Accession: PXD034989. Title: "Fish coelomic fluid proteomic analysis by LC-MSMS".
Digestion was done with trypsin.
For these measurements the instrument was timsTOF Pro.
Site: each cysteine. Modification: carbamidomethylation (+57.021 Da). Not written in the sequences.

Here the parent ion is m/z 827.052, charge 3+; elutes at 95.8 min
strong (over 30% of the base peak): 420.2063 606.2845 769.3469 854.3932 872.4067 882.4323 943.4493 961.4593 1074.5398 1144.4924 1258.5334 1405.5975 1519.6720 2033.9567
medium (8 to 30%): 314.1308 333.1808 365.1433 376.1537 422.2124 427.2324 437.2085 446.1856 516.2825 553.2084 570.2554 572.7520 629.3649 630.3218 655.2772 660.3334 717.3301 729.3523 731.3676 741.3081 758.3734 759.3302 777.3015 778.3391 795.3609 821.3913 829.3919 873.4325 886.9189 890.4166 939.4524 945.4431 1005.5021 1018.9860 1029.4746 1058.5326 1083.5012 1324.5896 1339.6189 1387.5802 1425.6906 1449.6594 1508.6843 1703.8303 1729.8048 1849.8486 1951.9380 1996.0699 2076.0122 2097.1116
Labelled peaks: 420.2063 y_4, 606.2845 y_5, 769.3469 y_6, 882.4323 y_7, 1029.4746 y_8, 1144.4924 y_9, 572.7520 y_9^2+, 1258.5334 y_10, 1405.5975 y_11, 795.3609 y_13^2+, 2033.9567 y_17, 446.1856 b_4, 890.4166 b_8, 961.4593 b_9, 1074.5398 b_10, 1387.5802 y_11-H2O, 314.1308 b_3-H2O, 759.3302 b_7-H2O, 872.4067 b_8-H2O, 943.4493 b_9-H2O, 376.1537 DM(ox)L internal, 516.2825 PFSLA internal, 629.3649 PFSLAL internal
Best candidate: ETTNPFSLALFNDM(ox)LYWSDAK - confident
Elemental formula: C113H163N25O36S | Matched intensity: 58% | Bond coverage: 11 of 20 | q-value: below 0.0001 | Order taken from the database: E1-N4, P5-L8, S18-K21